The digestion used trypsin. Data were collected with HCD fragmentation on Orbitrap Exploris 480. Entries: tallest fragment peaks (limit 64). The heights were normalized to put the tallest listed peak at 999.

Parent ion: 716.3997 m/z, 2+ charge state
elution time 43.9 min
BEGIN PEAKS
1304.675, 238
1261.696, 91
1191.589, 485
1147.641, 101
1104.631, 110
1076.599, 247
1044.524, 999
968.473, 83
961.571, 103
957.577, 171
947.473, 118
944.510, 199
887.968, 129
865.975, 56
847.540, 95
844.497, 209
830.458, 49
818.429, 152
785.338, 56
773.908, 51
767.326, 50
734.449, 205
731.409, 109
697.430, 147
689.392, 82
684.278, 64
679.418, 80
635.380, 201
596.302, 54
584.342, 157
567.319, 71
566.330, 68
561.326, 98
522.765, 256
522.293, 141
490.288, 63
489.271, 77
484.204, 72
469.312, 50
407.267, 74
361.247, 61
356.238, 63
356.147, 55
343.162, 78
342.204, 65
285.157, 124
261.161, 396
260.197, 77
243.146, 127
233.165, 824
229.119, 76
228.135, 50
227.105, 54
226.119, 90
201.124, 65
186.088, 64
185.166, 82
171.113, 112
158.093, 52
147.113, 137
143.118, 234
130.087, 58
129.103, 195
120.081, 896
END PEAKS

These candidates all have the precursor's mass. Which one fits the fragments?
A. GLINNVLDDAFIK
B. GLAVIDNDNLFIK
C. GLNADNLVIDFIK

Select C (GLNADNLVIDFIK). Ion matches (b and y): 5 for A, 5 for B and 13 for C.

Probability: 99%
Ions assigned:
m/z 120.081: Imm-F
m/z 129.103: y1-H2O
m/z 130.087: y1-NH3
m/z 143.118: a2
m/z 147.113: y1
m/z 171.113: b2
m/z 260.197: y2
m/z 285.157: b3
m/z 343.162: DNL internal
m/z 407.267: y3
m/z 489.271: IDFI internal
m/z 522.293: y4
m/z 635.380: y5
m/z 734.449: y6
m/z 847.540: y7
m/z 961.571: y8
m/z 1076.599: y9
m/z 1147.641: y10
m/z 1261.696: y11